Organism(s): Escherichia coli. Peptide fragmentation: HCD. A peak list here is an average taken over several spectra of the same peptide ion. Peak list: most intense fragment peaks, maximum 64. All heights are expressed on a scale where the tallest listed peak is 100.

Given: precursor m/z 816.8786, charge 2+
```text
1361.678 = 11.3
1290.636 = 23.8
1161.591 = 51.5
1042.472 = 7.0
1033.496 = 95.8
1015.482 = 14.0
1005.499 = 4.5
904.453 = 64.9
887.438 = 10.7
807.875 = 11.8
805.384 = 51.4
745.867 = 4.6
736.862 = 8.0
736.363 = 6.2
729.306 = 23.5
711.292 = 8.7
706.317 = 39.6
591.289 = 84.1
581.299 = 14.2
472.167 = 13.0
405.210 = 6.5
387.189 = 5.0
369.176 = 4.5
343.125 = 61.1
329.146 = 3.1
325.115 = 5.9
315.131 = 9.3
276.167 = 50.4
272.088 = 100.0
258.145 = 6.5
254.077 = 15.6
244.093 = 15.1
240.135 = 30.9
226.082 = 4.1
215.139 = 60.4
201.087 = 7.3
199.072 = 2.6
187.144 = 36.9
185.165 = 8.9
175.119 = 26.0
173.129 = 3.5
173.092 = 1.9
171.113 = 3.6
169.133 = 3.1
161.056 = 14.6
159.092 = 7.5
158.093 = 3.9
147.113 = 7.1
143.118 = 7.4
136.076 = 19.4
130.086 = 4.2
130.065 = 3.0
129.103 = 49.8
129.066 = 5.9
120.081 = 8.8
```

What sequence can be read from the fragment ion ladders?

The precursor's neutral mass is 1631.743 Da, given m/z 816.8786 and charge 2+.

Starting from water plus a proton (19.018), the y series reads from the C-terminus:
y1 175.119: +156.101 = R
y2 276.167: +101.048 = T
y3 405.210: +129.043 = E
y4 591.289: +186.079 = W
y5 706.317: +115.028 = D
y6 805.384: +99.067 = V
y7 904.453: +99.069 = V
y8 1033.496: +129.043 = E
y9 1161.591: +128.095 = K
y10 1290.636: +129.045 = E
y11 1361.678: +71.042 = A
From the last y ion up to MH+: 271.07 = unidentified residues

Starting from a proton (1.007), the b series reads from the N-terminus:
b? 272.088: +271.081 = unidentified residues
b? 343.125: +71.037 = A
b? 472.167: +129.042 = E
b? 729.306: +257.139 = a gap that may be E + K, or R + T (this step gives no order)
b? 1042.472: +313.166 = unidentified residues

Reading, N- to C-terminus: {271.081}AEKEVVDWETR (unresolved stretches are given as masses).

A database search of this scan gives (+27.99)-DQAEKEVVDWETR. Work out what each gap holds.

(+27.99)-DQ accounts for the 271.081 gap (calc. 271.080).
The peptide's calculated mass is 1631.743 Da.

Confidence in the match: very high
Fragment annotation:
175.119 y1
276.167 y2
405.210 y3
591.289 y4
706.317 y5
805.384 y6
904.453 y7
1033.496 y8
1161.591 y9
581.299 y9++
1290.636 y10
1361.678 y11
272.088 b2
343.125 b3
472.167 b4
729.306 b6
1042.472 b9
158.093 y1-NH3
1015.482 y8-H2O
736.363 y12-H2O++
736.862 y12-NH3++
254.077 b2-H2O
325.115 b3-H2O
711.292 b6-H2O
244.093 a2
315.131 a3
807.875 parent-H2O++
173.092 AE-CO internal
201.087 AE internal
240.135 EK-H2O internal
258.145 EK internal
329.146 QAE internal
369.176 EKE-H2O internal
387.189 EKE internal
159.092 imm(W)